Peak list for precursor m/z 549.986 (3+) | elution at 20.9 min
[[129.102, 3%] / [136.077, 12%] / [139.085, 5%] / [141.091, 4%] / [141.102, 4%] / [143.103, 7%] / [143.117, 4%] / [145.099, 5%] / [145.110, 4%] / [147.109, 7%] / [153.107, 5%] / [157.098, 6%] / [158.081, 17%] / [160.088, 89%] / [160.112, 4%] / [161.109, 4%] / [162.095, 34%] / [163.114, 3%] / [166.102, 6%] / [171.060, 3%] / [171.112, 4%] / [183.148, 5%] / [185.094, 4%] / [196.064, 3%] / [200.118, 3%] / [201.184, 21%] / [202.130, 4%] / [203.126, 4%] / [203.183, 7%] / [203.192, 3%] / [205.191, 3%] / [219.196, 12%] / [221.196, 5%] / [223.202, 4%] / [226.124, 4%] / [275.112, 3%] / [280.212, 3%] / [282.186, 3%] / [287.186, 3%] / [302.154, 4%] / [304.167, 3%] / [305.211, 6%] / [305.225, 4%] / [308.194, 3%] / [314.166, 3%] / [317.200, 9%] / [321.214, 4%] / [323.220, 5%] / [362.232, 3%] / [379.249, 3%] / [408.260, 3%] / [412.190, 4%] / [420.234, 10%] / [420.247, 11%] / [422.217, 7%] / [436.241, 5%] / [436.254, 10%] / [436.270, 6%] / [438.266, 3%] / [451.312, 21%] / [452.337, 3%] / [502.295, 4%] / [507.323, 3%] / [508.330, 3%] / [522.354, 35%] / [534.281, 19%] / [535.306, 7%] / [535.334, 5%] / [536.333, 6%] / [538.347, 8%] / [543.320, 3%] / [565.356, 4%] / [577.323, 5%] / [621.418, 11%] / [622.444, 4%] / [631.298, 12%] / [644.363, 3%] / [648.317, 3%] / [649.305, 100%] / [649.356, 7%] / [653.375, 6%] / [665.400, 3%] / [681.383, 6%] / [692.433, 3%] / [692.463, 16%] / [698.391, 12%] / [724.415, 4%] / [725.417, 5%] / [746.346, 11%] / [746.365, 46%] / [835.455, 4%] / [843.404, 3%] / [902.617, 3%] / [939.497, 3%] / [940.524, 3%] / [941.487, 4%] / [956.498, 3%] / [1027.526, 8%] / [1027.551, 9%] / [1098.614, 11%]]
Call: [iTRAQ8plex]-DNDPPIAVAK[iTRAQ8plex]
Est. probability: 99%
Chemical formula: C59[13C]14H122N18[15N]2O22; Theoretical neutral mass: 1646.9453 Da; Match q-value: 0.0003; Protein match: Protein disulfide-isomerase A4 (Pdia4, P08003); Taxon: Mus musculus; Precursor neutral mass: 1646.936 Da; Order taken from the database: none
Annotation: {"649.305": "b3", "746.365": "b4", "522.354": "y2", "451.312": "y1", "534.281": "b2", "692.463": "y4", "631.298": "b3-H2O", "621.418": "y3", "420.234": "b1", "1027.526": "b7", "305.211": "tag ion", "308.194": "internal PPI", "956.498": "b6", "843.404": "b5"}

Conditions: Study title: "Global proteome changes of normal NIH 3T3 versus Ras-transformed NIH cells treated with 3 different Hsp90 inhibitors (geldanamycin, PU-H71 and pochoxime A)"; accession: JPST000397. The specimen is from Mus musculus. Cleavage enzyme: trypsin. Instrument = TripleTOF 5600.